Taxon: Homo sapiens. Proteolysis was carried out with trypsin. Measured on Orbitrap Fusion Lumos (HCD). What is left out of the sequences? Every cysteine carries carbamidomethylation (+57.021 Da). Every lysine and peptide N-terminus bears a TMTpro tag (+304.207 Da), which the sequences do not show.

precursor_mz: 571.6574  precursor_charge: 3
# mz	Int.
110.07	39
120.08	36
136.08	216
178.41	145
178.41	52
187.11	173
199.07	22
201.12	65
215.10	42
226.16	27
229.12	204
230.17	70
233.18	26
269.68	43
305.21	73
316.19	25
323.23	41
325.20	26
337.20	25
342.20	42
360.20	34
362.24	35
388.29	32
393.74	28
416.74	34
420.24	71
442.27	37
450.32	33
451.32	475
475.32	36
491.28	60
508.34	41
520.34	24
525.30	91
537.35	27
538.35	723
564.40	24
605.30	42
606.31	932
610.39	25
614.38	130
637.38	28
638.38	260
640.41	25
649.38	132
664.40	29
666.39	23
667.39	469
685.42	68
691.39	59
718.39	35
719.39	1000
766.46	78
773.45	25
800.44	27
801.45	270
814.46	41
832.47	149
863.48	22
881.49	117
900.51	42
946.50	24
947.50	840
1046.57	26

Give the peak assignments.
- y1 +K, 451.32
- y1^2, 226.16
- y2 +S, 538.35
- y2^2, 269.68
- y3 +E, 667.39
- y4 +V, 766.46
- y5 +D, 881.49
- b1 +D, 420.24
- b2 +A, 491.28
- b3 +D, 606.31
- b4 +L, 719.39
- b5 +L, 832.47
- b6 +D, 947.50
- b7 +V, 1046.57
- y2-18, 520.34
- y3-18, 649.38
- y3-18^2, 325.20
- y5-18, 863.48
- b5-18, 814.46
- a4, 691.39
- int. DV-28, 187.11
- int. DL-28, 201.12
- int. DV, 215.10
- int. DL, 229.12
- int. DLL, 342.20
- cleaved tag, 305.21

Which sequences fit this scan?
DADLLDVESK (99%)

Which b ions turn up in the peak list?
b1, b2, b3, b4, b5, b6 and b7.

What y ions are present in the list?
y1, y2, y3, y4 and y5.

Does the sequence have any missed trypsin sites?
Count: 0.